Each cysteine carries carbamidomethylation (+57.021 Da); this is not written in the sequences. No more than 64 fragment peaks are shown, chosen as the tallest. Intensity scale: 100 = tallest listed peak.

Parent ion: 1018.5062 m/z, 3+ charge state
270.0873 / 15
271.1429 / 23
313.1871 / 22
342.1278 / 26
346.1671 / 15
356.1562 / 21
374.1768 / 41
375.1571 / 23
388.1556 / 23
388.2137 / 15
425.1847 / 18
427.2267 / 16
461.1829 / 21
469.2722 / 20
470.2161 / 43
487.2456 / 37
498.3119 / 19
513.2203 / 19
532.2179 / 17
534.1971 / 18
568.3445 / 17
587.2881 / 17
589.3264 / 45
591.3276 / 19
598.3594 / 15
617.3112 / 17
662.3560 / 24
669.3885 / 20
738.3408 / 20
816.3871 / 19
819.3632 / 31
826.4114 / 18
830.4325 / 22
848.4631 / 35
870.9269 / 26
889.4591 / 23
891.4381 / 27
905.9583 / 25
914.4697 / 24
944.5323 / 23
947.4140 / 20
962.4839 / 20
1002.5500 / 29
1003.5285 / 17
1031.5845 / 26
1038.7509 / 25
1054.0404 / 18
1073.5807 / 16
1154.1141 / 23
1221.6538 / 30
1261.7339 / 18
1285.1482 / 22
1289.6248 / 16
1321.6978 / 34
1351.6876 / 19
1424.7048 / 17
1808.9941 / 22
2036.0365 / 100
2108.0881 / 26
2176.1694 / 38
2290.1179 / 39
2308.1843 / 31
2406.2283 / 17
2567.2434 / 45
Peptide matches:
1) ATSNICTAQALLANMAAMFAIYHGSQGLK, highly likely
PTMs: only the fixed ones | Calculated mass: 3052.4933 Da | Bond coverage: 9 of 28 | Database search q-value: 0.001 | Protein's organism: Mus musculus | Measured neutral mass: 3052.497 Da | Residues the ladder does not order: A1-I5, C6-A8, L11-A17, M18-F19, Y22-H23, G24-K29
Marked peaks:
2036.0365,y19
589.3264,y6
2567.2434,y24
470.2161,b5-NH3
487.2456,b5
819.3632,b8
1002.5500,y9
889.4591,y8
313.1871,internal QAL
356.1562,b4-H2O
461.1829,internal CTAQ
947.4140,b9
1351.6876,y12
1054.0404,y20^2+
1073.5807,y10

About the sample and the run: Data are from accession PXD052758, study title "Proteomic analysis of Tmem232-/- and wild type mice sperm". Organism: Mus musculus. The sample: material: sperm from caudal epididymis; time: 8 weeks old; multiplexed genotypes: Tmem232 knockout and wild type. Peptides were generated by digestion with trypsin. The mass spectrometer used for acquisition was timsTOF Pro. Multiply charged fragments may be listed at their singly charged m/z, since the data were charge-deconvoluted.